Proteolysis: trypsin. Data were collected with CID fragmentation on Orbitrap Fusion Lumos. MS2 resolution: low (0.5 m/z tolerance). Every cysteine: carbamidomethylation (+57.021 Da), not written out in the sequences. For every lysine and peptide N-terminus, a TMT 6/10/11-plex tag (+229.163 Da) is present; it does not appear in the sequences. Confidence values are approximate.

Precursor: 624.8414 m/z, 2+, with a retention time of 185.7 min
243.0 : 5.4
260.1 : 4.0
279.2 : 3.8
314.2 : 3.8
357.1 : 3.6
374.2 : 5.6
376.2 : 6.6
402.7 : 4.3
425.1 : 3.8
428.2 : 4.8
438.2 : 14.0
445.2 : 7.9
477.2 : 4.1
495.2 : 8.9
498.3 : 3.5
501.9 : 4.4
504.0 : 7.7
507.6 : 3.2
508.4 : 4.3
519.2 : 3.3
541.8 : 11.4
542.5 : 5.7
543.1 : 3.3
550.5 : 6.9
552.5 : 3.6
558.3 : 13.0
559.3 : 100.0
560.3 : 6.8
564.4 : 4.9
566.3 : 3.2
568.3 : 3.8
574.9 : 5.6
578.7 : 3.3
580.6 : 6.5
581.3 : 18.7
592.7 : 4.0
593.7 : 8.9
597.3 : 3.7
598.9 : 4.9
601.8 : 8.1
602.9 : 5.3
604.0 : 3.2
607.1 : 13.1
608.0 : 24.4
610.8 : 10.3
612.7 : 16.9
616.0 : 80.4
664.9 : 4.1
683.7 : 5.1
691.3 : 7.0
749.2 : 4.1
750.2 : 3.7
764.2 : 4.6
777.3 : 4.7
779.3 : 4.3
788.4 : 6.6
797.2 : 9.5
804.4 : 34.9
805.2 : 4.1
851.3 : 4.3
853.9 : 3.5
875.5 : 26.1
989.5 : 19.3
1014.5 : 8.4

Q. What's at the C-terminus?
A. L/I (leucine or isoleucine).

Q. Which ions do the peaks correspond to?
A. 260.1 -> y2, 357.1 -> y3-NH3, 374.2 -> y3, 428.2 -> y4-NH3, 445.2 -> y4, 519.2 -> b3, 558.3 -> y5 or b4-H2O, 616.0 -> parent-H2O^2, 691.3 -> b5, 804.4 -> b6, 875.5 -> b7, 989.5 -> b8

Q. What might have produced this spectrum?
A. AFAGDIANQL [99%]

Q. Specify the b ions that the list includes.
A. b3, b5, b6, b7 and b8.

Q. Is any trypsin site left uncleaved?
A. No missed cleavages.

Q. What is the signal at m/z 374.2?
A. That's y3 at m/z 374.2, in other words the last 3 residues (NQL), charge 1+.